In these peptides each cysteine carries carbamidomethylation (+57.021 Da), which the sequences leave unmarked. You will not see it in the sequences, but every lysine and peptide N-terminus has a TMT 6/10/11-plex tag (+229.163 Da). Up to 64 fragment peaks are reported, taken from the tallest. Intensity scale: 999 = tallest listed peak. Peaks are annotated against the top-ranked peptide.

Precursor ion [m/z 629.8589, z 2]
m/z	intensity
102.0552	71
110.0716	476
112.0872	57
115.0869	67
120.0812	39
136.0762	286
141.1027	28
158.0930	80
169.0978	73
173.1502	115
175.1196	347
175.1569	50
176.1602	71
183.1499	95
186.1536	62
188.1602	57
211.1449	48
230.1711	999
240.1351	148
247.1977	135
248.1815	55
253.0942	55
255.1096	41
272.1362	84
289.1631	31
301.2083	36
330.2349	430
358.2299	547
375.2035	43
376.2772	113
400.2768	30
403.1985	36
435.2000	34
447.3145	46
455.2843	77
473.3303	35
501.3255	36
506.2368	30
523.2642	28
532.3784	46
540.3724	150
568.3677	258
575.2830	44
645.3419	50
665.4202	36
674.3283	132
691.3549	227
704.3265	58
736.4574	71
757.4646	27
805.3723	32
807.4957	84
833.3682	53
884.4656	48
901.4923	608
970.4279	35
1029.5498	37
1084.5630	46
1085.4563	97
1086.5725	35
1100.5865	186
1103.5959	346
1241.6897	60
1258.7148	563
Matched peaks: 175.12 (y1), 289.16 (y2), 523.26 (y4), 691.35 (y6), 901.49 (y8), 358.23 (b1), 455.28 (b2), 568.37 (b3), 665.42 (b4), 736.46 (b5), 807.50 (b6), 158.09 (y1-NH3), 272.14 (y2-NH3), 435.20 (y3-NH3), 506.24 (y4-NH3), 674.33 (y6-NH3), 884.47 (y8-NH3), 330.23 (a1), 540.37 (a3), 1258.71 (precursor), 141.10 (PA-CO internal), 169.10 (PA internal), 183.15 (PI-CO internal), 211.14 (PI internal), 240.14 (PAA internal), 403.20 (PAAY internal), 112.09 (imm. R-NH3), 136.08 (imm. Y), 230.17 (cleaved tag)
Peptide: QPIPAAYNR, probability 0.99
Modified residues: only the fixed ones
Mass error: -0.0 ppm
Intensity explained: 67%
Cleavages seen: 8 of 8
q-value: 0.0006
From protein: Parafibromin (CDC73, Q6P1J9)
Species: Homo sapiens
Residues whose order the peaks leave open: none

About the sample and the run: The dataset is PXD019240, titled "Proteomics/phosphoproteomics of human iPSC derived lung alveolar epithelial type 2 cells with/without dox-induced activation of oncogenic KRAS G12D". The specimen is from Homo sapiens. Proteolysis was carried out with trypsin. MS used: Q Exactive HF-X. Note that fragments of known charge are reported as if singly charged.